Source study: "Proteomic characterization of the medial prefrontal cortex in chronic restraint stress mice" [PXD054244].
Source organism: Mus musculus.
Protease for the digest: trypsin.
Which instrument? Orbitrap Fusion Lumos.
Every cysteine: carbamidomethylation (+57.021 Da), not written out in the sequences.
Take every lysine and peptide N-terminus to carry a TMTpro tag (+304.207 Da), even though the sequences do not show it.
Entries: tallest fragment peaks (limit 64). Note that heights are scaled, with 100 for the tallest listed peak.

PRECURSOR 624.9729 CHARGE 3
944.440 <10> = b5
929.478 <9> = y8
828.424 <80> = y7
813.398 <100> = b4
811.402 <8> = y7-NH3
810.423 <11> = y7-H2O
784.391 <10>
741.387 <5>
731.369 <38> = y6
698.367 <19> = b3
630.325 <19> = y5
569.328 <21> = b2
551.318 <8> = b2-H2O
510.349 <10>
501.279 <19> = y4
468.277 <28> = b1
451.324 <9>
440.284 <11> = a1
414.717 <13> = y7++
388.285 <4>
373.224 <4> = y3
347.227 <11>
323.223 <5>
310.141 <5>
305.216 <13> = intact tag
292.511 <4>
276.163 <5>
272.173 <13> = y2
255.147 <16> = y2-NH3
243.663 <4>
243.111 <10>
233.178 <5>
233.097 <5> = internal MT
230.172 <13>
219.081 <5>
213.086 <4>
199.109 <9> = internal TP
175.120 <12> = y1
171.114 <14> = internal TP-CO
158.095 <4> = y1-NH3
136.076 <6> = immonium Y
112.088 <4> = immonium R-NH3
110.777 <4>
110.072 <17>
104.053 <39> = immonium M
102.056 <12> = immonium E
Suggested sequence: YTEDMTPTEQTPR (confidence 0.99)
PTMs: only the fixed ones
Chemical formula: C73[13C]7H126N18[15N]2O29S
Calculated mass: 1871.8896 Da
Mass error: +3.9 ppm
Intensity explained: 81%
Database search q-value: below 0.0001
Taxon: Mus musculus
Precursor neutral mass: 1871.897 Da
Residues whose order the peaks leave open: none